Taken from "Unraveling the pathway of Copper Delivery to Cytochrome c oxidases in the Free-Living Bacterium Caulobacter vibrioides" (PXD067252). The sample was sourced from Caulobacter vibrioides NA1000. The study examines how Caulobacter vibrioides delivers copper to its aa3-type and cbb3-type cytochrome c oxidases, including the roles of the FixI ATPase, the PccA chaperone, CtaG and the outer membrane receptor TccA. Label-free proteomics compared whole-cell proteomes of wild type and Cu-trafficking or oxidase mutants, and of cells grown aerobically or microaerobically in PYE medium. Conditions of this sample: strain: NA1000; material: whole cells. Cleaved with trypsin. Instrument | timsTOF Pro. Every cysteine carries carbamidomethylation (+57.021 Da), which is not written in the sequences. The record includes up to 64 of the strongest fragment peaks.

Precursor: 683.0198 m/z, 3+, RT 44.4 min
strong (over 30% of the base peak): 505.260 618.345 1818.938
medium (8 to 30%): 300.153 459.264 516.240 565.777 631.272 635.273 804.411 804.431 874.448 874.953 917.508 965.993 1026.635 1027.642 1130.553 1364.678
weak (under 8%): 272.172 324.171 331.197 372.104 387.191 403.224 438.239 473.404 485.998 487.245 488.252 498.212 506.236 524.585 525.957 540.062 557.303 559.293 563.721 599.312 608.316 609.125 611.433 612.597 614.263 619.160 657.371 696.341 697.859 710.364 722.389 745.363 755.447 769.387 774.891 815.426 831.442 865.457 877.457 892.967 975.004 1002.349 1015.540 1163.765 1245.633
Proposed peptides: {"VEASLRDPFDLWLSSSPK": "99%"}
Chemical formula: C93H143N23O29 | Monoisotopic mass: 2046.0422 Da | Matched intensity: 52% | Bonds covered: 11 of 17 | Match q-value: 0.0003 | Order not fixed by the main ion series: V1-E2, L5-R6, D7-F9, S16-K18
Peak assignments: {"y16": 1818.938, "y5": 505.260, "y6": 618.345, "b10²⁺": 565.777, "b10": 1130.553, "y7": 804.431, "y15²⁺+i": 874.953, "y8": 917.508, "y17-NH3²⁺": 965.993, "y15²⁺": 874.448, "y8²⁺": 459.264, "b3": 300.153, "y12²⁺": 696.341, "b14²⁺": 815.426, "y15-H2O²⁺": 865.457, "b9": 1015.540, "y3": 331.197, "b4": 387.191, "y5-H2O": 487.245}